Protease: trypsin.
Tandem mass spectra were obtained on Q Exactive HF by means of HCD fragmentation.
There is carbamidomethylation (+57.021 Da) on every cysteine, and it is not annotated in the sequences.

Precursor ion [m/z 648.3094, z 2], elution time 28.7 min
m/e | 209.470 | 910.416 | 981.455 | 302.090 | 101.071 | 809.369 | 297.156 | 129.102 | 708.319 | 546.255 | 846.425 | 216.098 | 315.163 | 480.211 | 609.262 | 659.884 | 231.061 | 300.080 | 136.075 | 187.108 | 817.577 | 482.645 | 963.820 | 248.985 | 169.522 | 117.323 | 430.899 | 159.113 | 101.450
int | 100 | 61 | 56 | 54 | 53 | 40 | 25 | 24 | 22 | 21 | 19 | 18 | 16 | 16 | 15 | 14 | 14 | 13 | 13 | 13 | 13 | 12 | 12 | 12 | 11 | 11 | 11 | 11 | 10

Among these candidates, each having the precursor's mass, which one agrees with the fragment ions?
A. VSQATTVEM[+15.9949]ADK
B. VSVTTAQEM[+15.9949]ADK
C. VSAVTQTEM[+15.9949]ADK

It's A: VSQATTVEM[+15.9949]ADK. For the b and y ions, the match counts are 8 for A, 3 for B and 3 for C.

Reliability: near certain
Ions assigned: 101.071 -> immonium Q; 129.102 -> y1-H2O; 159.113 -> a2; 187.108 -> b2; 216.098 -> SQ internal; 297.156 -> b3-H2O; 315.163 -> b3; 480.211 -> y4; 546.255 -> y10-H2O++; 609.262 -> y5; 708.319 -> y6; 809.369 -> y7; 910.416 -> y8; 981.455 -> y9